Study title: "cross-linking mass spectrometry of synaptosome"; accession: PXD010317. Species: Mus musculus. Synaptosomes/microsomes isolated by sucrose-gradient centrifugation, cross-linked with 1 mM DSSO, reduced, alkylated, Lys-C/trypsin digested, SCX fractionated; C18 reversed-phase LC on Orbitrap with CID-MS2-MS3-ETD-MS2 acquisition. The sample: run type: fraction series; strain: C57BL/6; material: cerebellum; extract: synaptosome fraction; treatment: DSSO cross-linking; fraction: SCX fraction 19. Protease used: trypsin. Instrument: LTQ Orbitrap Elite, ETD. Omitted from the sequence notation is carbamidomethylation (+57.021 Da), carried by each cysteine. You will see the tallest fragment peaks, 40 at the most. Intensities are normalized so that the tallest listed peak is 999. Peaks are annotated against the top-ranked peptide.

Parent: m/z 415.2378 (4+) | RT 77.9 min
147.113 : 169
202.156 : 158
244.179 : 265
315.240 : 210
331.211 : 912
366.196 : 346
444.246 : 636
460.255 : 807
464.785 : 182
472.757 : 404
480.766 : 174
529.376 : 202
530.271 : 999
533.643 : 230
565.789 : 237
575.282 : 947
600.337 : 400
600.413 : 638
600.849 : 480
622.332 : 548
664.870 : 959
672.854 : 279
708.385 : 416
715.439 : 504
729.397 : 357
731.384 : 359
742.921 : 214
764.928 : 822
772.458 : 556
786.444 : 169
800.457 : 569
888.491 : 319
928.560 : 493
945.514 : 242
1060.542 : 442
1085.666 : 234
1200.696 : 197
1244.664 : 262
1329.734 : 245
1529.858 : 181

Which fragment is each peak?
147.113: y1 +K, 244.179: z2 +LK, 331.211: z3 +S, 460.255: z4 +E, 575.282: z5 +D, 731.384: z6 +R, 366.196: z6++, 444.246: z7++ +R, 472.757: z8++ +G, 530.271: z9++ +D, 565.789: z10++ +A, 622.332: z11++ +L, 672.854: z12++ +T, 729.397: z13++ +L, 202.156: c2 +AL, 315.240: c3 +L, 529.376: c5 +TL, 600.413: c6 +A, 715.439: c7 +D, 772.458: c8 +G, 928.560: c9 +R, 464.785: c9++, 664.870: c12++ +RDE, 708.385: c13++ +S, 764.928: c14++ +L, 888.491: z7+H, 945.514: z8+H, 1060.542: z9+H, 1244.664: z11+H

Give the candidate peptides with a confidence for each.
ALLTLADGRRDESLK - confident, 99%

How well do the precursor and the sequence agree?
Theory gives m/z 415.2362; the error is then +3.7 ppm.

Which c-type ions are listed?
c2, c3, c5, c6, c7, c8, c9, c12, c13 and c14.

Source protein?
Annexin A3 (Anxa3, O35639), residues 155 to 169.

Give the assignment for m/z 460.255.
m/z 460.255 corresponds to z4, i.e. the last 4 residues (ESLK), charge 1+.